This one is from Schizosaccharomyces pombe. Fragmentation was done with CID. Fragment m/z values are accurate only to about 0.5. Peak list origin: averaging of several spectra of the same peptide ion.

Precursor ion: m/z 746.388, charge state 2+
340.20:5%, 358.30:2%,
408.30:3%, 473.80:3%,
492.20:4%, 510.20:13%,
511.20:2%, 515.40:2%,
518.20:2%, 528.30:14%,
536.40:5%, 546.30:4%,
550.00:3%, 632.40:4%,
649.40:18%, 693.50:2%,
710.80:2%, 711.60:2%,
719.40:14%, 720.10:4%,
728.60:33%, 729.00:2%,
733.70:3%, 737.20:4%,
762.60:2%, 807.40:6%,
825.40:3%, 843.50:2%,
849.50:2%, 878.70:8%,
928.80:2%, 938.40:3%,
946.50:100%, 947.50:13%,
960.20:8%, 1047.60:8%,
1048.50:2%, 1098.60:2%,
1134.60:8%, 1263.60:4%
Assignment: EVESTPSILQNFK [very high]
Chemical formula: C66H106N16O23 | Protein: Lon protease homolog, mitochondrial (pim1, Q09769) | Position in protein: 309-321
What each peak is:
408.30	y3 +NFK
536.40	y4 +Q
649.40	y5 +L
849.50	y7 +SI
946.50	y8 +P
473.80	y8^2
1047.60	y9 +T
1134.60	y10 +S
1263.60	y11 +E
546.30	b5
843.50	b8 +PSI
340.20	b3-18
528.30	b5-18
825.40	b8-18
947.50	y8 M+1
1048.50	y9 M+1